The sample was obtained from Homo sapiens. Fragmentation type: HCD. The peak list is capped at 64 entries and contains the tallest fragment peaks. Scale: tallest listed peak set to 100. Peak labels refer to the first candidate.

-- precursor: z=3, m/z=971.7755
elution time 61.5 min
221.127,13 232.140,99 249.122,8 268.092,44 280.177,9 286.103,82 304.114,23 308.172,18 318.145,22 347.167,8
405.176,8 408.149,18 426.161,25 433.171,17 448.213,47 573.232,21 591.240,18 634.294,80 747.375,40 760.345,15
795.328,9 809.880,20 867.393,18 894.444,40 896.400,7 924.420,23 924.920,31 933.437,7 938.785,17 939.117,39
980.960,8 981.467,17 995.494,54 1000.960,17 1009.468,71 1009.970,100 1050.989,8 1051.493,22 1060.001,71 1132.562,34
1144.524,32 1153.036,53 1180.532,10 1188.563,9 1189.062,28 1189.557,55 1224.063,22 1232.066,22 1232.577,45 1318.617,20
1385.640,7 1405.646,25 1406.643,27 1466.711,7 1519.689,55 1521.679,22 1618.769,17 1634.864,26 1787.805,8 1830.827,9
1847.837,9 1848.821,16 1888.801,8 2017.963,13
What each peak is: 1009.97 (y18^2 isotope), 232.14 (y2), 286.10 (b3-H2O), 1009.47 (y18^2), 1060.00 (y19^2), 1519.69 (y13), 1189.56 (y10), 1153.04 (y20^2), 1232.58 (y22^2 isotope), 1144.52 (y20-NH3^2), 924.92 (y16^2 isotope), 1406.64 (y12 isotope), 1405.65 (y12), 924.42 (y16^2), 304.11 (b3), 1232.07 (y22^2), 1051.49 (y19-NH3^2), 809.88 (y14^2), 1318.62 (y11), 591.24 (b6-H2O), 867.39 (y15^2), 1618.77 (y14), 1000.96 (y18-NH3^2), 981.47 (y17^2 isotope), 433.17 (b4-H2O), 760.35 (y13^2), 221.13 (internal TF-CO), 2017.96 (y18), 1180.53 (b11), 795.33 (b7), 1847.84 (y16), 1188.56 (y21^2), 1830.83 (y16-NH3), 1050.99 (y19-H2O^2), 980.96 (y17^2), 249.12 (internal TF), 933.44 (y25^3)
Putative peptide: DSTFSAWTGLNDVNSEHTFLWTDGRG
Posterior probability: 98%
Mods: none
Molecular formula: C128H181N35O44
Calculated monoisotopic mass: 2912.3002 Da
Error: +1.5 ppm
Share of listed intensity explained: 62%
Bond coverage: 16 of 25
Measured neutral mass: 2912.305 Da
Order not shown by the fragments: S2-T3, H17-G24, R25-G26